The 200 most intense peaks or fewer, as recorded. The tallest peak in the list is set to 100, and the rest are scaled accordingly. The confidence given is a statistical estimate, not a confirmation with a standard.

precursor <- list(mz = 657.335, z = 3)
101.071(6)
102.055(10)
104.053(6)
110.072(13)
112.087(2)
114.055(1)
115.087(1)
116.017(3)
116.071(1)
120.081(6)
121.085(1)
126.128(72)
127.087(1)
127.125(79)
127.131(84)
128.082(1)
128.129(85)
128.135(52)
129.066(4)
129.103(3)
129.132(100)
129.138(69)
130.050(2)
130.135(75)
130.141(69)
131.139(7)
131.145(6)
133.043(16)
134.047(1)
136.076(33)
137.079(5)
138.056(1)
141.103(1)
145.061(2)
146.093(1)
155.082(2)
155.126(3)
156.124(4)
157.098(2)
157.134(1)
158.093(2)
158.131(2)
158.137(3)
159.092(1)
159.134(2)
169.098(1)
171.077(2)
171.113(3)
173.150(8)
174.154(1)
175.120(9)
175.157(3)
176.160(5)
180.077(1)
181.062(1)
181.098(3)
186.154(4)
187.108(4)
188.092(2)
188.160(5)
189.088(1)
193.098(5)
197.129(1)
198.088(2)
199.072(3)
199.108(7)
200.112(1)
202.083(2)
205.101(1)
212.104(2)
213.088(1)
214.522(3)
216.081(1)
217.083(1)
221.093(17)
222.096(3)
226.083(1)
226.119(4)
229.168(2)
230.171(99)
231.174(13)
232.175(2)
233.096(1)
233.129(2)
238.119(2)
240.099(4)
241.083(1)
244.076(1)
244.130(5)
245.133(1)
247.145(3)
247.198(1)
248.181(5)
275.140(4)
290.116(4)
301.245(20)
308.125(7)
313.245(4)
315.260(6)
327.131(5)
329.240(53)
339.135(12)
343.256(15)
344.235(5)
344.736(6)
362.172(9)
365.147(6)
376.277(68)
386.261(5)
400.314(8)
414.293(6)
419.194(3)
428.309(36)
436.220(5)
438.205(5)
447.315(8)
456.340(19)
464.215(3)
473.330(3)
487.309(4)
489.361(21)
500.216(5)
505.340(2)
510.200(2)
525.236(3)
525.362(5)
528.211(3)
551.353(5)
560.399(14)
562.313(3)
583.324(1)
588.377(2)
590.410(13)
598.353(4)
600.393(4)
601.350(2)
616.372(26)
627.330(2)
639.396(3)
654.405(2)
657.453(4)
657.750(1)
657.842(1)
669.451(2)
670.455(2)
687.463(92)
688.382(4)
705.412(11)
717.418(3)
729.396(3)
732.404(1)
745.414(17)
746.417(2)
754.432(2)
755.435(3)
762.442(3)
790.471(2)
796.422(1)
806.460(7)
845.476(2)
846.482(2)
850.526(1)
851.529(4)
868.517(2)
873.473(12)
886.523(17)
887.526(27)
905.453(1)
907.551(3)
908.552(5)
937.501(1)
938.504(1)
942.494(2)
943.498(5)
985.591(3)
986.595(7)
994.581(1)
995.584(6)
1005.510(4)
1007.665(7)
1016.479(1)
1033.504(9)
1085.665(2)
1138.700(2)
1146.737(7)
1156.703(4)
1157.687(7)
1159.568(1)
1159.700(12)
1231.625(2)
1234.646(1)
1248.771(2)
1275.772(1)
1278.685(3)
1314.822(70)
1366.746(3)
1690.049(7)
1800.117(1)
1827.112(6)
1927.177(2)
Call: (tmt)-ILC(cam)EQC(cam)MTSNQK(tmt), probability 99%
Mods: a TMT 6/10/11-plex tag on the N-terminus, carbamidomethylation on C3, carbamidomethylation on C6 and a TMT 6/10/11-plex tag on K12
Chemical formula: C75[13C]8H142N20[15N]2O26S3
Protein's organism: Homo sapiens
Precursor neutral mass: 1968.983 Da
Order taken from the database: S9-Q11
What each peak is: 129.132 tag reporter; 230.171 intact tag; 128.129 tag reporter; 127.131 tag reporter; 127.125 tag reporter; 130.135 tag reporter; 126.128 tag reporter; 129.138 tag reporter; 130.141 tag reporter; 376.277 y1; 128.135 tag reporter; 616.372 b3; 456.340 b2; 745.414 b4; 133.043 C(cam) immonium; 343.256 b1; 231.174 intact tag isotope; 873.473 b5; 705.412 y4; 102.055 E immonium; 1033.504 b6; 131.139 tag reporter; 806.460 y5; 101.071 Q immonium; 315.260 a1; 104.053 M immonium; 131.145 tag reporter; 688.382 y4-NH3; 1005.510 a6; 487.309 y2-NH3; 717.418 a4; 588.377 a3; 601.350 y3-NH3; 746.417 b4 isotope; 232.175 intact tag 2nd isotope; 845.476 a5; 1016.479 b6-NH3; 134.047 C(cam) immonium isotope; 937.501 y6

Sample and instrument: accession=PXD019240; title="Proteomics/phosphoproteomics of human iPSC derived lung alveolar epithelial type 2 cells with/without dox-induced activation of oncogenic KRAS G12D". Derived from Homo sapiens. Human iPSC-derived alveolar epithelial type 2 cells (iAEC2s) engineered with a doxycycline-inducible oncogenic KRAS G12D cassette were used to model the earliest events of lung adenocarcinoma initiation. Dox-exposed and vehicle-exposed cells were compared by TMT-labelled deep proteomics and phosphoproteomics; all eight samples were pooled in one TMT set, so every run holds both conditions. The sample: strain: iPSC line with NKX2-1 GFP and SFTPC tdTomato reporters; material: iPSC-derived alveolar epithelial type 2 cells; genotype: doxycycline-inducible KRAS G12D in AAVS1; extract: whole proteome; tmt mix: doxycycline vs vehicle. Cleavage enzyme: trypsin. The spectra were recorded on Q Exactive HF-X. The peak lists were processed by MaxQuant, which moves fragments of known charge to their 1+ m/z.